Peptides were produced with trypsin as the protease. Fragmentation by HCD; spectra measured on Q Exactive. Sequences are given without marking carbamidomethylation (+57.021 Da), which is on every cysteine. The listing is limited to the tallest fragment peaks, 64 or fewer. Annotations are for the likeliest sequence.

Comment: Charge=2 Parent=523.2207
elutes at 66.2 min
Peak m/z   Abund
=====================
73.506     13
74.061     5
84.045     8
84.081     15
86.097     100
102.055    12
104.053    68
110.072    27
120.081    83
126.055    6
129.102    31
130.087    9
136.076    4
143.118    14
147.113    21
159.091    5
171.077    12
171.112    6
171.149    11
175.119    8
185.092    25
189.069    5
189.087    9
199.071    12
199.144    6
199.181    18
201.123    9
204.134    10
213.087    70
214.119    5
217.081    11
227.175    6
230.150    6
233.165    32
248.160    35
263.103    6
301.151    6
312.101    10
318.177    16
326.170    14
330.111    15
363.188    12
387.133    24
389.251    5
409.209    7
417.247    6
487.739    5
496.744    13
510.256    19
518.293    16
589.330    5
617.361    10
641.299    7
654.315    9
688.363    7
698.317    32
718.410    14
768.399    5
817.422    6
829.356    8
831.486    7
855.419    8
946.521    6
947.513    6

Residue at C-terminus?
Residue: lysine (K).

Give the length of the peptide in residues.
9 amino acid residues.

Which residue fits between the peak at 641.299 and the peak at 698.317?
The gap equals 57.018 and corresponds to glycine (G), which has a residue mass of 57.021.

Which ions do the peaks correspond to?
- 147.113: y1
- 248.160: y2
- 363.188: y3
- 510.256: y4
- 641.299: y5
- 698.317: y6
- 829.356: y7
- 217.081: b2
- 129.102: y1-H2O
- 130.087: y1-NH3
- 230.150: y2-H2O
- 199.071: b2-H2O
- 330.111: b3-H2O
- 387.133: b4-H2O
- 102.055: a1
- 189.087: a2
- 74.061: imm. T
- 84.045: imm. E-H2O
- 84.081: imm. K-NH3
- 104.053: imm. M
- 120.081: imm. F

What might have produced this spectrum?
- ESMGMFDTK (99%)

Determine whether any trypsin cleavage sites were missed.
Zero missed sites.

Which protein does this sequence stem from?
BRO1 domain-containing protein (NEMVEDRAFT_v1g181204, A7RRP2), residues 290 to 298.